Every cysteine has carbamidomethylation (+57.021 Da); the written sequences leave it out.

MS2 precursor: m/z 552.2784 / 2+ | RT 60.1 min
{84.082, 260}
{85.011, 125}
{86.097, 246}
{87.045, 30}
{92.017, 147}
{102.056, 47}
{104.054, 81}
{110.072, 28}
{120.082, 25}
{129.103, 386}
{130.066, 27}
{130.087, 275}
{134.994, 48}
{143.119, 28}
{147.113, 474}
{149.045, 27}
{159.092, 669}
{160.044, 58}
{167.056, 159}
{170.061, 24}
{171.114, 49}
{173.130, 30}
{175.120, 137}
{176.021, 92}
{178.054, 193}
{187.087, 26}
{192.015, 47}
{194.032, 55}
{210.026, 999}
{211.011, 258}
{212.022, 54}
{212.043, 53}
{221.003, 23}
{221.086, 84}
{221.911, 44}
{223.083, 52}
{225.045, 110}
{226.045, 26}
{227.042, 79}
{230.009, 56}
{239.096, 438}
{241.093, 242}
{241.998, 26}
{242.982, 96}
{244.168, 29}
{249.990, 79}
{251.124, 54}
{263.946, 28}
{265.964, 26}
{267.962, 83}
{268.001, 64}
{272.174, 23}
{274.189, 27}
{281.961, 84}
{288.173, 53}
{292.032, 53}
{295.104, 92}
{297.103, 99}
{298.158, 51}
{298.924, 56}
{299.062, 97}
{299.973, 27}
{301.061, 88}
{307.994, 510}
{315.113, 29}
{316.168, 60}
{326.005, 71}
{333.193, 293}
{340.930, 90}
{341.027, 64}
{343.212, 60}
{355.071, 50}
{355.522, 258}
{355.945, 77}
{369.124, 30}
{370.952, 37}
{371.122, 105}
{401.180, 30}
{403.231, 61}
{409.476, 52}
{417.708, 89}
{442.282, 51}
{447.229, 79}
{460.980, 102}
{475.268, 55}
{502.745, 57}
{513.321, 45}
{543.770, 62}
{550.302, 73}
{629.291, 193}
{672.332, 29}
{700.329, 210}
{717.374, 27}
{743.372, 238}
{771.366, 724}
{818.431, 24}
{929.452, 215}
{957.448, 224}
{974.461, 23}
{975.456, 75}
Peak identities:
* 147.113 = y1
* 333.193 = y2
* 475.268 = y4
* 401.180 = b3
* 629.291 = b5
* 700.329 = b6
* 771.366 = b7
* 957.448 = b8
* 129.103 = y1-H2O
* 130.087 = y1-NH3
* 316.168 = y2-NH3
* 672.332 = a6
* 743.372 = a7
* 929.452 = a8
* 543.770 = precursor-NH3++
* 84.082 = K-NH3 immonium
* 102.056 = E immonium
* 159.092 = W immonium
What it could be: {"RDEVEAAWK": "confident"}
Mods: none
Chemical formula: C48H74N14O16
Precursor mass error: +1.4 ppm
Bonds covered: 5 of 8
Measured neutral mass: 1102.542 Da

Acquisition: The enzyme used for digestion was trypsin. Which instrument? Q Exactive.